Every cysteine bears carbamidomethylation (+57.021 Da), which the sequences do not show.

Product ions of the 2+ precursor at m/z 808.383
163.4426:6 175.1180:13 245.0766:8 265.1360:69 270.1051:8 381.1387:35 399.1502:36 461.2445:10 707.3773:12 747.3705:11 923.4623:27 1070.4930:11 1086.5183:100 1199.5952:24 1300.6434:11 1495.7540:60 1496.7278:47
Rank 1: EDATIYSEVFATNR (prob. 0.99)
Mods: none; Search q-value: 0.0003; Measured neutral mass: 1614.751 Da
Matched peaks:
163.4426 6 ?
175.1180 13 y1
245.0766 8 b2
265.1360 69 ?
270.1051 8 ?
381.1387 35 ?
399.1502 36 b4-H2O
461.2445 10 y4
707.3773 12 y6
747.3705 11 ?
923.4623 27 y8
1070.4930 11 ?
1086.5183 100 y9
1199.5952 24 y10
1300.6434 11 y11
1495.7540 60 ?
1496.7278 47 ?

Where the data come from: Protein cleavage by trypsin. The experiment used Q Exactive as its mass spectrometer.